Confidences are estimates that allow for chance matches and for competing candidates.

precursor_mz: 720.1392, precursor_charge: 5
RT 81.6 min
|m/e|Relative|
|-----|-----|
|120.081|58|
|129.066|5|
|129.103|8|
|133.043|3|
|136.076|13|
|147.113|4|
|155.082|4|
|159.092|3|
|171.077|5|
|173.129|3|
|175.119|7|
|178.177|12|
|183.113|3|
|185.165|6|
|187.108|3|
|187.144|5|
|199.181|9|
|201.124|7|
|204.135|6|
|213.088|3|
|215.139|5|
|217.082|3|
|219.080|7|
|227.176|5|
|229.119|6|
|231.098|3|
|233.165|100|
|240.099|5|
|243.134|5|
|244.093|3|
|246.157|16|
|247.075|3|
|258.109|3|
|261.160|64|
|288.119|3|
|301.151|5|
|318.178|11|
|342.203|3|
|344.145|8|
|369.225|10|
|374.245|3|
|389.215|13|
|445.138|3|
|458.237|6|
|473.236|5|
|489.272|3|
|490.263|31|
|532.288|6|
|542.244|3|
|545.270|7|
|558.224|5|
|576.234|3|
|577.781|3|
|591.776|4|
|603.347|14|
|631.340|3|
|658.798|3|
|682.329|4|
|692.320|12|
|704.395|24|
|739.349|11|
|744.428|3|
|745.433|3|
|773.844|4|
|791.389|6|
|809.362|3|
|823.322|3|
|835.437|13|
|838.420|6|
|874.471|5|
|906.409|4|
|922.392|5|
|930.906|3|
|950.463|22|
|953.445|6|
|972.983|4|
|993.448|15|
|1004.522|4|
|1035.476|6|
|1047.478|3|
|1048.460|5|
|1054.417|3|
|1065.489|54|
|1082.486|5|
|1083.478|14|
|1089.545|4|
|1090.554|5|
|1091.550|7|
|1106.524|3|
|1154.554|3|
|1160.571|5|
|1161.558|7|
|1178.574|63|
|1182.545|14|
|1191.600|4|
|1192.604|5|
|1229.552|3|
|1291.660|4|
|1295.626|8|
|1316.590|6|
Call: FLSEHPGGEEVLLEQAGADATESFEDVGHSPDAR
How sure: confident, 99%
Molecular formula: C154H230N42O58 | Calculated mass: 3595.6339 Da | Mass error: +7.1 ppm | Explained intensity: 41% | Cleavages seen: 18 of 33 | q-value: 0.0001 | Taxon: Mus musculus | Neutral mass: 3595.660 Da | Residues whose order the peaks leave open: F1-L2, S3-E10, L13-A16, G17-D19, T21-E22, P31-D32
Peak labels: 233.165 = a2, 261.160 = b2, 120.081 = immonium F, 246.157 = y2, 1182.545 = b11, 1083.478 = b10, 739.349 = y7, 344.145 = EDV internal, 1295.626 = b12, 175.119 = y1, 545.270 = y5, 838.420 = y8, 953.445 = y9, 458.237 = y4, 1316.590 = y12, 1082.486 = y10, 922.392 = y18-NH3++, 773.844 = y14++, 682.329 = y6, 591.776 = b11++, 542.244 = b10++, 244.093 = GGE internal, 658.798 = y12++, 930.906 = y18++, 288.119 = DAT internal, 809.362 = y15++, 258.109 = ADA internal, 1229.552 = y11, 342.203 = EVL internal, 1154.554 = a11
Probably co-isolated: FLLDDMTITANGK [z=2] - 147.113 = y1, 204.135 = y2, 318.178 = y3, 374.245 = b3, 389.215 = y4, 489.272 = b4, 490.263 = y5, 603.347 = y6, 704.395 = y7, 835.437 = y8, 950.463 = y9, 1065.489 = y10, 1178.574 = y11, 1291.660 = y12

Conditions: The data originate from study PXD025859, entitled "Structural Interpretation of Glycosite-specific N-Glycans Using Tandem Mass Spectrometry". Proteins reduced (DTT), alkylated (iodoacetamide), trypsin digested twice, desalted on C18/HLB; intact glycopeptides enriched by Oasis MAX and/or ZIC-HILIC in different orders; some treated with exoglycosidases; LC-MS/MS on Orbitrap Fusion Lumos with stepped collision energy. Experimental condition: organism: Mus musculus; material: brain; treatment: hexosaminidase. The peptides come from proteins digested with trypsin. Instrument: Orbitrap Fusion Lumos (fragmentation by HCD).